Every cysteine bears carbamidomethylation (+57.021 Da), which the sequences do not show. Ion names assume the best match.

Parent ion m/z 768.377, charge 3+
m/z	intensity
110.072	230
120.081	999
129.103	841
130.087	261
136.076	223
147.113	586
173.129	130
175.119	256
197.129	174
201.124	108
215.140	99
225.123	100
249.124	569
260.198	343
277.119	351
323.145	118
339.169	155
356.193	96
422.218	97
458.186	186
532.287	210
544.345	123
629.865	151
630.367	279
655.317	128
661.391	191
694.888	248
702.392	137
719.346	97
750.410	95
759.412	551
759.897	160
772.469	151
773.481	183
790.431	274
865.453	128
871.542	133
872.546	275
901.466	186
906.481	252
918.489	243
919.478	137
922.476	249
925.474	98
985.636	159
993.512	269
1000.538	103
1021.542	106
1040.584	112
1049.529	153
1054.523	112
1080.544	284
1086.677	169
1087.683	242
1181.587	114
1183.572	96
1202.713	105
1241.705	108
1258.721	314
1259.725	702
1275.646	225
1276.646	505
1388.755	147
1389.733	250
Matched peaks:
ion	m/z
y1	147.113
y6	661.391
y7	790.431
y8	918.489
y9	1049.529
b2	225.123
b3	339.169
b9	925.474
b10	1054.523
b11	1183.572
y1-H2O	129.103
y1-NH3	130.087
y8-NH3	901.466
a2	197.129
Top candidate: (pyro)-QLNQTTGKAEEAMQEASDLKK (98%)
Calculated mass: 2302.1111 Da; Matched intensity: 23%; Bond coverage: 10 of 20; Source protein: Isoform 3 of Dystonin (DST, Q03001-3); Species: Homo sapiens; Neutral mass: 2302.109 Da

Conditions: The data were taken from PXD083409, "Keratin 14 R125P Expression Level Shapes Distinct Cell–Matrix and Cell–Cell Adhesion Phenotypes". Organism: Homo sapiens. Sample details: material: integrin adhesion complexes from keratinocytes; time: 72 h culture; extract: DTBP-crosslinked integrin adhesion complex isolation, in-gel trypsin digestion. Proteins were cut into peptides with trypsin. Note that the instrument was Q Exactive HF.